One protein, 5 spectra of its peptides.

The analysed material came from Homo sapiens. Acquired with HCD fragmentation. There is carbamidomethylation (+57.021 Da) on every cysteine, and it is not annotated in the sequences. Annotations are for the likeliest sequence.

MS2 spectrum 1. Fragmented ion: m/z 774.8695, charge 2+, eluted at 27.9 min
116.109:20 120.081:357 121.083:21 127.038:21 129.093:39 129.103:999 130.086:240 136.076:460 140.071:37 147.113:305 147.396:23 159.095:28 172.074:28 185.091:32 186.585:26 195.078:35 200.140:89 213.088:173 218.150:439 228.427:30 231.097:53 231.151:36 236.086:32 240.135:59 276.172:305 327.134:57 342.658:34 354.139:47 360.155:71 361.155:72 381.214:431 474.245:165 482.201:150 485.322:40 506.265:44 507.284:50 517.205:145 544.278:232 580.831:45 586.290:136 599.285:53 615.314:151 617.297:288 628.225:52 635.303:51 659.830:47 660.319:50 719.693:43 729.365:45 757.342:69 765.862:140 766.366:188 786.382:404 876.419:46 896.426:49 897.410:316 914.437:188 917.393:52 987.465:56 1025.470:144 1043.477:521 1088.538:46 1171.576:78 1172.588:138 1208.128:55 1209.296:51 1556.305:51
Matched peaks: y1 147.113; y2 218.150; y3 381.214; y4 544.278; y5 615.314; y6 729.365; y7 786.382; y8 914.437; y9 1043.477; y10 1171.576; y10²⁺ 586.290; y11²⁺ 659.830; b2 231.097; b4 506.265; b5 635.303; y1-H2O 129.103; y1-NH3 130.086; y2-H2O 200.140; y8-NH3 897.410; y9-H2O 1025.470; b2-H2O 213.088; b3-H2O 360.155; b5-H2O 617.297; b8-NH3 917.393; b9-H2O 987.465; parent-H2O²⁺ 765.862; parent-NH3²⁺ 766.366; int FK 276.172; int YY 327.134; Imm-F 120.081; Imm-Y 136.076; Imm-F 13C 121.083
Rank 1: ETFKEQGNAYYAK
Estimated confidence: 0.99
Alternative assignments: none close

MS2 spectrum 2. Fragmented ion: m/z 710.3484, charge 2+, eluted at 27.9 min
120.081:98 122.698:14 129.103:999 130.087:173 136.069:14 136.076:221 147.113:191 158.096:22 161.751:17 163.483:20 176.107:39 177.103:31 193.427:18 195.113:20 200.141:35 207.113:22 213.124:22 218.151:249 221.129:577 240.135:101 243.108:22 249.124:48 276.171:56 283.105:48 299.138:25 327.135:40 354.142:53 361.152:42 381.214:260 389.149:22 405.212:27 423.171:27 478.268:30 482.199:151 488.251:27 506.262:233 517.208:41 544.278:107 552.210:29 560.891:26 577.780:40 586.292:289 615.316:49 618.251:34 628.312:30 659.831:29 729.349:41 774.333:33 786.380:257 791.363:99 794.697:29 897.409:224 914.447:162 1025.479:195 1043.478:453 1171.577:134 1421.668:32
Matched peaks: y1 147.113; y2 218.151; y3 381.214; y4 544.278; y5 615.316; y7 786.380; y8 914.447; y9 1043.478; y10 1171.577; y10²⁺ 586.292; y11²⁺ 659.831; b2 249.124; b4 506.262; y1-H2O 129.103; y1-NH3 130.087; y2-H2O 200.141; y8-NH3 897.409; y9-H2O 1025.479; y10-NH3²⁺ 577.780; b4-H2O 488.251; a2 221.129; a4 478.268; int GNA 243.108; int FK 276.171; int YY-CO 299.138; int YY 327.135; int FKE 405.212; Imm-F 120.081; Imm-Y 136.076
Rank 1: TFKEQGNAYYAK
Estimated confidence: 0.99
Alternative assignments: none close

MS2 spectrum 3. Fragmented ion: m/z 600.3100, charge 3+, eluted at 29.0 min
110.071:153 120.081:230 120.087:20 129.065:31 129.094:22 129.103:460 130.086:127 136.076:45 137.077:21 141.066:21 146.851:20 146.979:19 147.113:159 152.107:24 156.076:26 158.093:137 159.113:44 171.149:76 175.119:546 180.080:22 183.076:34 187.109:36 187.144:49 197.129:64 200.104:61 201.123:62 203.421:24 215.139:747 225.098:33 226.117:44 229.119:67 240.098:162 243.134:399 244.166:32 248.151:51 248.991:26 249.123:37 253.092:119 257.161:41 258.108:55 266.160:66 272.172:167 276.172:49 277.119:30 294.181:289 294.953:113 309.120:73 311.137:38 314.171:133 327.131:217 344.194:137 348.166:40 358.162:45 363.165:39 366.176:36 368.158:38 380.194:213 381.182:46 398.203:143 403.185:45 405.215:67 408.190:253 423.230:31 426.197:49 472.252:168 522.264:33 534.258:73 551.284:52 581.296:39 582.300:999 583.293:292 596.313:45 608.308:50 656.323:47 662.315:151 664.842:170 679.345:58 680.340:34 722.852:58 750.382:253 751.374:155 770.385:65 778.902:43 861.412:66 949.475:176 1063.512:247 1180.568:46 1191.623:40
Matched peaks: y1 147.113; y2 294.181; y3 423.230; y4 551.284; y5 679.345; y6 750.382; y8 949.475; y9 1063.512; y10 1191.623; y10²⁺ 596.313; y11²⁺ 664.842; y13²⁺ 778.902; b2 243.134; b5 608.308; y1-H2O 129.103; y1-NH3 130.086; y2-H2O 276.172; y3-H2O 405.215; y4-NH3 534.258; y5-NH3 662.315; y7-NH3 861.412; y11-NH3²⁺ 656.323; y13-NH3²⁺ 770.385; b12-NH3²⁺ 680.340; a2 215.139; int ELD 358.162; Imm-H 110.071; Imm-F 120.081
Rank 1: LELDHKNAQAQQEFK
Estimated confidence: 0.99
Alternative assignments: none close

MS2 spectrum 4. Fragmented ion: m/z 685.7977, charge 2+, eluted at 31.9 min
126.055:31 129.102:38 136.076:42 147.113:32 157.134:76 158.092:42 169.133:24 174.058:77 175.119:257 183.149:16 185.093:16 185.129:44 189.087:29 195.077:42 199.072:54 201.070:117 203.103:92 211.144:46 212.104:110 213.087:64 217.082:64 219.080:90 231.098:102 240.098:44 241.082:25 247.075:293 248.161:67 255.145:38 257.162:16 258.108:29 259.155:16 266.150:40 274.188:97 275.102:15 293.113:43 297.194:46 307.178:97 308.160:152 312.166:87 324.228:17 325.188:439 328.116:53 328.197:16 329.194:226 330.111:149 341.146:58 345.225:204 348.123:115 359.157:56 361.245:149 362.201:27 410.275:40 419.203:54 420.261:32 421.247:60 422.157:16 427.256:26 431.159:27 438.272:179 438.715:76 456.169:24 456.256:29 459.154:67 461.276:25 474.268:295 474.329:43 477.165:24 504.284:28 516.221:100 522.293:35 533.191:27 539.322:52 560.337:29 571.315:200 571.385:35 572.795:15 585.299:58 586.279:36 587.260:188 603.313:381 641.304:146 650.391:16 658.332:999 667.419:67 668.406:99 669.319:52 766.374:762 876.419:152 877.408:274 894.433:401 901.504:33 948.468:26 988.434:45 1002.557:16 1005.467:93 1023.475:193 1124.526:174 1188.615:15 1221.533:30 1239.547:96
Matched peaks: y1 175.119; y2 274.188; y3 345.225; y4 474.268; y5 603.313; y6 766.374; y7 894.433; y8 1023.475; y9 1124.526; y10 1239.547; b2 247.075; b3 348.123; b4 477.165; y1-NH3 158.092; y2-NH3 257.162; y3-NH3 328.197; y4-H2O 456.256; y5-H2O 585.299; y5-NH3 586.279; y7-H2O 876.419; y7-NH3 877.408; y7-H2O²⁺ 438.715; y8-H2O 1005.467; y10-H2O 1221.533; b3-H2O 330.111; b4-H2O 459.154; a2 219.080; int DT-CO 189.087; int DT-H2O 199.072; int TE-CO 203.103; int TE-H2O 213.087; int DT 217.082; int TE 231.098; int EQ-H2O 240.098; int EQ 258.108; int YE-H2O 275.102; int YE 293.113; int TEQ-H2O 341.146; int TEQ 359.157; int YEE 422.157; Imm-Y 136.076
Rank 1: MDTEQYEEAVR
Estimated confidence: 0.99
Alternative assignments: none close

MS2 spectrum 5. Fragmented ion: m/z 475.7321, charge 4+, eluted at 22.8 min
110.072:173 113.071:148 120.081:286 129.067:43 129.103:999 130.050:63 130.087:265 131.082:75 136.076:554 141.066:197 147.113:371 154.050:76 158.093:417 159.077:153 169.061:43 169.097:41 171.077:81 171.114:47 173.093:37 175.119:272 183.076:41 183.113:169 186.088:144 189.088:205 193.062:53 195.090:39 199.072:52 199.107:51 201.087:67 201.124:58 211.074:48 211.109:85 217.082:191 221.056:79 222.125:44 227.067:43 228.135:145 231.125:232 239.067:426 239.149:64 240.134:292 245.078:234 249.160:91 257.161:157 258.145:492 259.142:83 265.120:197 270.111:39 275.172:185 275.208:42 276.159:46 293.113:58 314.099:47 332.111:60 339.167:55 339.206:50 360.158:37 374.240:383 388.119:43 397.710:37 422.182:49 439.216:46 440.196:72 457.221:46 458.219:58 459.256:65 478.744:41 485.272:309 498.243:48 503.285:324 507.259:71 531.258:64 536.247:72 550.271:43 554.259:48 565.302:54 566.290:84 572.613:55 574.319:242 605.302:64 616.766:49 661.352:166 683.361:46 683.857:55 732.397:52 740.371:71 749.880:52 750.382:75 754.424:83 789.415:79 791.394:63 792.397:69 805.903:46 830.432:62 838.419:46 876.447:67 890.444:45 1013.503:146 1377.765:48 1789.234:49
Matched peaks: y1 147.113; y2 275.172; y3 374.240; y4 503.285; y5 574.319; y6 661.352; y7 732.397; y8 789.415; y9 876.447; y10 1013.503; y10²⁺ 507.259; y1-H2O 129.103; y1-NH3 130.087; y2-H2O 257.161; y2-NH3 258.145; y4-H2O 485.272; y10-H2O²⁺ 498.243; Imm-H 110.072
Rank 1: LMHHPDRHSGASAEVQK
Estimated confidence: 0.90
Alternative assignments: none close

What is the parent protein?
DnaJ homolog subfamily C member 7 (DNAJC7, Q99615).

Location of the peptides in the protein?
ETFKEQGNAYYAK (29-41), TFKEQGNAYYAK (30-41), LELDHKNAQAQQEFK (123-137), MDTEQYEEAVR (339-349), LMHHPDRHSGASAEVQK (406-422).

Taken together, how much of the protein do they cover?
They account for 56 of the protein's 494 residues (11%).